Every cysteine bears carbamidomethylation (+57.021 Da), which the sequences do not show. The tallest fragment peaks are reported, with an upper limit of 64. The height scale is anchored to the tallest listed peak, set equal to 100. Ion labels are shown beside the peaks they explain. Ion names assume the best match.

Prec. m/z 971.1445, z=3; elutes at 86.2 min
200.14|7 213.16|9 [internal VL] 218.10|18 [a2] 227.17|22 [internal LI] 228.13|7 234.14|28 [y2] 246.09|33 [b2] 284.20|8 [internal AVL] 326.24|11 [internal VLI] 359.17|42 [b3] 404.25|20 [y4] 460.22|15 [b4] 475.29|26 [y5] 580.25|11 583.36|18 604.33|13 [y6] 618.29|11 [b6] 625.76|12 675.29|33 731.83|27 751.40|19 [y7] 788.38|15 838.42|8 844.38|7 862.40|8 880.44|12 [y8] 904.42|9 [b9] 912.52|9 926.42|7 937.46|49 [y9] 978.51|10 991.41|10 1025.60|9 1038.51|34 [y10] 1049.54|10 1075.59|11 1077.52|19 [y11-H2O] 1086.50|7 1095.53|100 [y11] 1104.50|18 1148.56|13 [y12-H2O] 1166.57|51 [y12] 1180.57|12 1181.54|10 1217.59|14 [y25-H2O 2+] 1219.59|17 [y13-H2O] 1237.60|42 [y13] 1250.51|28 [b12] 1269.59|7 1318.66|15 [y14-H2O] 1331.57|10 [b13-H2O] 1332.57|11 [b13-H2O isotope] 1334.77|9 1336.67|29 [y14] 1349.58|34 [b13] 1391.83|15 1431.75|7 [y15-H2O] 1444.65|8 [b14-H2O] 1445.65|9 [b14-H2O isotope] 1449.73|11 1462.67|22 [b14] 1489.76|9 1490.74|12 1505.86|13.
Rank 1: NMITGTSQADCAVLIVAAGTGEFEAGISK - 99%
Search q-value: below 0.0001
Residues the ladder does not order: N1-M2, G5-T6, S7-A9, D10-A12, G26-I27, S28-K29

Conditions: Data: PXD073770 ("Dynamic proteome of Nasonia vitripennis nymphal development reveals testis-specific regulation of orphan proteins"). The sample originates from Nasonia vitripennis. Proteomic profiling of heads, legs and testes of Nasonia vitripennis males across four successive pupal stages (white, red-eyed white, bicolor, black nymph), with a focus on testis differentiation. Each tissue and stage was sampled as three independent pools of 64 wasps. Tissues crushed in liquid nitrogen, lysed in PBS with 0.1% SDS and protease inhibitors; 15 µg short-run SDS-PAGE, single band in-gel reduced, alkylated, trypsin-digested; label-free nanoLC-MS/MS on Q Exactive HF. The proteins had been digested by trypsin. The spectra were recorded on Q Exactive HF.